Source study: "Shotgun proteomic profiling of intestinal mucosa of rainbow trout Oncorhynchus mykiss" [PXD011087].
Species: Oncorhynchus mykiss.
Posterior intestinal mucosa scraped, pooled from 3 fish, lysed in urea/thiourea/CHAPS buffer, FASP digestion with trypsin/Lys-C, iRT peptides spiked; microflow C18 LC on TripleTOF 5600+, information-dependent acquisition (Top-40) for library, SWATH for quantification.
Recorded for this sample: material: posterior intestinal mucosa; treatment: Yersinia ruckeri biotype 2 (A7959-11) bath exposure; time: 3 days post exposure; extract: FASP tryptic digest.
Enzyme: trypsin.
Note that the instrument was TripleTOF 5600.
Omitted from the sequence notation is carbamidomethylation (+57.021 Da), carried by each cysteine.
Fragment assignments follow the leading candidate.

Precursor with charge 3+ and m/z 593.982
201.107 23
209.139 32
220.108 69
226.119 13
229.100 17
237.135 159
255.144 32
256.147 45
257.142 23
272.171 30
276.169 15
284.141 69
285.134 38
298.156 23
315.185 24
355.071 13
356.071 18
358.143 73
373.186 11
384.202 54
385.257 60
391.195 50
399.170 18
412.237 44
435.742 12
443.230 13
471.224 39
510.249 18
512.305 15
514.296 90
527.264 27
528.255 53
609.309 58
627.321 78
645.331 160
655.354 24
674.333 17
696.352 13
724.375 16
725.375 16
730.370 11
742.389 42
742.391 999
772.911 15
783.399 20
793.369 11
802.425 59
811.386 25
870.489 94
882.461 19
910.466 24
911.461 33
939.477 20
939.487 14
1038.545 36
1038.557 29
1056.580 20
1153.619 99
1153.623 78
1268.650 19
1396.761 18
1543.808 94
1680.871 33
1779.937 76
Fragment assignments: 742.39 -> y6, 645.33 -> y5, 237.14 -> b2, 1153.62 -> y9, 1543.81 -> y12, 870.49 -> y7, 514.30 -> y4, 627.32 -> b5, 1779.94 -> precursor, 358.14 -> int. PME, 284.14 -> int. PW, 385.26 -> y3, 609.31 -> b5-H2O, 384.20 -> b3, 528.26 -> int. HFKD, 391.20 -> int. FKD, 256.15 -> int. PW-CO, 412.24 -> int. PWK, 471.22 -> int. PMEI, 285.13 -> int. HF, 1680.87 -> y13, 255.14 -> y2-NH3, 209.14 -> a2, 272.17 -> y2, 1038.56 -> b8, 527.26 -> int. KDPW, 315.19 -> int. WK, 910.47 -> b7, 257.14 -> int. HF-CO, 201.11 -> int. PM-CO, 1056.58 -> y8, 882.46 -> a7, 1268.65 -> y10, 1396.76 -> y11, 399.17 -> int. DPW, 229.10 -> int. PM, 725.38 -> y6-NH3, 724.38 -> b6, 512.31 -> b4, 276.17 -> int. FK, 435.74 -> y7^2+
Sequence: VHFKDPWKPMEIPR
Confidence: 0.99
Elemental formula: C84H126N22O19S; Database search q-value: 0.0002; Stretches of unproven order: P13-R14